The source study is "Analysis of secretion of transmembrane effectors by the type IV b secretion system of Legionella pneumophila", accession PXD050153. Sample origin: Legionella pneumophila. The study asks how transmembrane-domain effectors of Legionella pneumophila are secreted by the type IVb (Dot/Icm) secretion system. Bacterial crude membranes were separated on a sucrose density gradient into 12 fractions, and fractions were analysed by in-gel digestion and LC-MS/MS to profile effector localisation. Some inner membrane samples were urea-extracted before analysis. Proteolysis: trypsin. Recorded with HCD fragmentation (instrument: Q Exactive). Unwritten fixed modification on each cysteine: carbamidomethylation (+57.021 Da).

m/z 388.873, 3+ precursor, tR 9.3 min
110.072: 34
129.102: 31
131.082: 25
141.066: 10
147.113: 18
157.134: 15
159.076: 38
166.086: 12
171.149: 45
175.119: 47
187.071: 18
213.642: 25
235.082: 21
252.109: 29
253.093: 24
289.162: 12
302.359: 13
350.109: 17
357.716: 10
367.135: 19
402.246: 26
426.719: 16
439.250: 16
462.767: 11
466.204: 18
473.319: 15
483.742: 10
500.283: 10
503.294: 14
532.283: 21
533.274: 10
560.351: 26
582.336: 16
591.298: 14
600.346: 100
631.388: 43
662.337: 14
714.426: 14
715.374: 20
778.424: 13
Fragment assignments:
y1: 175.12
y4: 473.32
y5: 560.35
y6: 631.39
y7: 778.42
y8^2+: 439.25
y10^2+: 532.28
b2: 159.08
y7-CH4SO: 714.43
y10-CH4SO^2+: 500.28
b2-H2O: 141.07
a2: 131.08
Candidates:
1. TGEVM(+15.99)ASGLKR (almost certain, 99%)
PTMs: oxidation on M5 | Molecular formula: C47H85N15O17S | Monoisotopic mass: 1163.5969 Da | Explained intensity: 31% | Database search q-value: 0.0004 | Protein match: Succinate dehydrogenase flavoprotein subunit (sdhA, A0AAN5KTJ4) | Organism: Legionella pneumophila | Precursor neutral mass: 1163.597 Da | Order not fixed by the main ion series: G8-K10